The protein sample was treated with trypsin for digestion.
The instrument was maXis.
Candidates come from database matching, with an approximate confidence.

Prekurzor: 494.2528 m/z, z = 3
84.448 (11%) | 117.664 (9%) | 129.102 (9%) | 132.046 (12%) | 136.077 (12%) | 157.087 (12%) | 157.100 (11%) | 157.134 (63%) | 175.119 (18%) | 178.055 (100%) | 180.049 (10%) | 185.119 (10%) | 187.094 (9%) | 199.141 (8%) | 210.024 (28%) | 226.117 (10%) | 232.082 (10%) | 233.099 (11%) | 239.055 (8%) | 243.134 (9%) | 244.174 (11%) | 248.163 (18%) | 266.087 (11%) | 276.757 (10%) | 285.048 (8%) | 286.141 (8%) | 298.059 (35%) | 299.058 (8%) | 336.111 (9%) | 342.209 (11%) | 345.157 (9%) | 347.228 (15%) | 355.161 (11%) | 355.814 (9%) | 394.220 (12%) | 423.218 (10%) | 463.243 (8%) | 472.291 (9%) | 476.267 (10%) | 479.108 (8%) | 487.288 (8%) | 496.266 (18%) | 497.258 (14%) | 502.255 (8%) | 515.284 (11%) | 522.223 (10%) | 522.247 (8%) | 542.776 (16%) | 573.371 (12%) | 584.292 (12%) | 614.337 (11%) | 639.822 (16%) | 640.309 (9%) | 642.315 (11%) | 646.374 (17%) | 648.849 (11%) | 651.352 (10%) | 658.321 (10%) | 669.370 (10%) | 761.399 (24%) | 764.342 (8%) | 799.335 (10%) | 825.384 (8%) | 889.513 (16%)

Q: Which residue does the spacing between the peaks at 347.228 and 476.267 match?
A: The residue matching the gap of 129.039 is glutamate (E), residue mass 129.043.

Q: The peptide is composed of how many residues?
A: 13 residues.

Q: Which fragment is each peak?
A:
y2	248.163
y3	347.228
y4	476.267
y6	646.374
y7	761.399
y8	889.513
y10^2+	584.292
y1-H2O	129.102
y11-H2O^2+	639.822
y11-NH3^2+	640.309
a2	157.134
internal-DAV	286.141
immonium Y	136.077

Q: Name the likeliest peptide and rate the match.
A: ALEDYKDAVEVTK [high, 99%]